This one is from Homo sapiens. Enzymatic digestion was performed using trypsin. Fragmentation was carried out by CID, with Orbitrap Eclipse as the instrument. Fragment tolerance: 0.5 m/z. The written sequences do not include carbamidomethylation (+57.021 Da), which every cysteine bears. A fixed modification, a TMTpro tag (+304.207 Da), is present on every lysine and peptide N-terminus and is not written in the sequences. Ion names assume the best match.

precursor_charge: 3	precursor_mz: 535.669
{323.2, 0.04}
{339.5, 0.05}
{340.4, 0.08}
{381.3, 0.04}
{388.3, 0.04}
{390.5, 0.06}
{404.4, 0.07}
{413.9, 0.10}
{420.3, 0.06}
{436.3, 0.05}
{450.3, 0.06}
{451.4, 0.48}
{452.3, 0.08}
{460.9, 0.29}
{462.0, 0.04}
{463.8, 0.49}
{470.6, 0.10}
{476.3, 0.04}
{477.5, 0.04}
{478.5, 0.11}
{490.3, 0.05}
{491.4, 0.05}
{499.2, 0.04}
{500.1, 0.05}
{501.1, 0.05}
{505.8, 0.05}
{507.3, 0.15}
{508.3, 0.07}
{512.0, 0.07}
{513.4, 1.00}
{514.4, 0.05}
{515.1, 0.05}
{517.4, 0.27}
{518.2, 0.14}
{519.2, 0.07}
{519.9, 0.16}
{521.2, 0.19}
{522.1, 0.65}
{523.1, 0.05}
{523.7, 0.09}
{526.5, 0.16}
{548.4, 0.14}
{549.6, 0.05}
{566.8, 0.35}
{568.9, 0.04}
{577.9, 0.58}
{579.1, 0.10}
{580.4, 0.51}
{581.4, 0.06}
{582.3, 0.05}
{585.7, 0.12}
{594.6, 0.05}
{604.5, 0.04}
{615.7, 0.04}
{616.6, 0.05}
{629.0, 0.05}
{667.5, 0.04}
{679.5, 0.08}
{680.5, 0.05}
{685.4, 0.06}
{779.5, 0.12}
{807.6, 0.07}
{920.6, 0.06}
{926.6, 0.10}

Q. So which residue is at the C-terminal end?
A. Lysine, K.

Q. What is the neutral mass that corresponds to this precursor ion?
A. 1603.985 Da, i.e. (m/z − 1.00728) × 3.

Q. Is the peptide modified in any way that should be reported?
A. No, none to report.

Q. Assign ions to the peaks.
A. 451.4 (y1 +K), 580.4 (y2 +E), 679.5 (y3 +V), 413.9 (y4++ +F), 470.6 (y5++ +L), 521.2 (y6++ +T), 779.5 (b4), 926.6 (b5 +F), 463.8 (b5++), 513.4 (b6++ +V), 577.9 (b7++ or y7++), 581.4 (y2 isotope)

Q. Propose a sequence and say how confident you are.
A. FITLFVEK, 0.99

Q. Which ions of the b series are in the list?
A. b4, b5 and b6.

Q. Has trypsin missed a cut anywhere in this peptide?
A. Zero.

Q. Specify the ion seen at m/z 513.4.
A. The ion b6++ gives the peak at m/z 513.4; it corresponds to the first 6 residues (FITLFV), charge 2+.

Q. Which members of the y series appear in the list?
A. y1, y2, y3, y4, y5 and y6.